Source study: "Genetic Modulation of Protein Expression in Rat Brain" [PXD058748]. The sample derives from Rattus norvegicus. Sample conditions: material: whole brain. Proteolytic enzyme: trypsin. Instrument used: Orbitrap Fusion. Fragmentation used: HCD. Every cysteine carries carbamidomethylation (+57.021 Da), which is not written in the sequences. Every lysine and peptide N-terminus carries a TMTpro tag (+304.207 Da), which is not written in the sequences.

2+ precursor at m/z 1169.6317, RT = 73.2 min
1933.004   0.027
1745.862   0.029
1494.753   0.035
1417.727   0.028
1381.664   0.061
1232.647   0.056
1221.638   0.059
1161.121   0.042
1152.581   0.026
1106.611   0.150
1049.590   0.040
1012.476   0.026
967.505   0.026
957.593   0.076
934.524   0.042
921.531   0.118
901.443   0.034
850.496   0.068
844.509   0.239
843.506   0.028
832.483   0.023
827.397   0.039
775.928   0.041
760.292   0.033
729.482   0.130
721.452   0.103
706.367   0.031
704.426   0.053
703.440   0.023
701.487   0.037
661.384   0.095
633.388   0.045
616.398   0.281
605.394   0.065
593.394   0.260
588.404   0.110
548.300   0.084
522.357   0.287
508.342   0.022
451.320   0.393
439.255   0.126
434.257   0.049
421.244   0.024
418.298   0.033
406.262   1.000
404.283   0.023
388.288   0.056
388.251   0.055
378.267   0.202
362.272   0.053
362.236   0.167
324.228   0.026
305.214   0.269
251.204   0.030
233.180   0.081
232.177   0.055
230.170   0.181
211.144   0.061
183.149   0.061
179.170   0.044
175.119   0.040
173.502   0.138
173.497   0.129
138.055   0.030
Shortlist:
1) TPLIDLCDGQAEQAAK (confidence 0.99)
Elemental formula: C88[13C]14H170N22[15N]4O33S
Monoisotopic mass: 2337.2495 Da
Mass error: -0.3 ppm
Intensity explained: 71%
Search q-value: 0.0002
Order not shown by the fragments: P2-L3
Matched peaks:
1933.004   0.027 "y15"
1745.862   0.029 "b13"
1494.753   0.035 "y11"
1417.727   0.028 "b10"
1381.664   0.061 "y10"
1232.647   0.056 "b8"
1221.638   0.059 "y9"
1161.121   0.042 "precursor-NH3^2+"
1152.581   0.026 "unassigned"
1106.611   0.150 "y8"
1049.590   0.040 "y7"
1012.476   0.026 "unassigned"
967.505   0.026 "unassigned"
957.593   0.076 "b6"
934.524   0.042 "unassigned"
921.531   0.118 "y6"
901.443   0.034 "unassigned"
850.496   0.068 "y5"
844.509   0.239 "b5"
843.506   0.028 "unassigned"
832.483   0.023 "y5-H2O"
827.397   0.039 "unassigned"
775.928   0.041 "unassigned"
760.292   0.033 "unassigned"
729.482   0.130 "b4"
721.452   0.103 "y4"
706.367   0.031 "unassigned"
704.426   0.053 "y4-NH3"
703.440   0.023 "y4-H2O"
701.487   0.037 "a4"
661.384   0.095 "unassigned"
633.388   0.045 "unassigned"
616.398   0.281 "b3"
605.394   0.065 "unassigned"
593.394   0.260 "y3"
588.404   0.110 "a3"
548.300   0.084 "unassigned"
522.357   0.287 "y2"
508.342   0.022 "unassigned"
451.320   0.393 "y1"
439.255   0.126 "internal PLID"
434.257   0.049 "unassigned"
421.244   0.024 "unassigned"
418.298   0.033 "unassigned"
406.262   1.000 "b1"
404.283   0.023 "unassigned"
388.288   0.056 "unassigned"
388.251   0.055 "unassigned"
378.267   0.202 "a1"
362.272   0.053 "unassigned"
362.236   0.167 "unassigned"
324.228   0.026 "internal PLI"
305.214   0.269 "cleaved tag"
251.204   0.030 "unassigned"
233.180   0.081 "unassigned"
232.177   0.055 "unassigned"
230.170   0.181 "unassigned"
211.144   0.061 "internal PL"
183.149   0.061 "internal PL-CO"
179.170   0.044 "unassigned"
175.119   0.040 "unassigned"
173.502   0.138 "unassigned"
173.497   0.129 "unassigned"
138.055   0.030 "unassigned"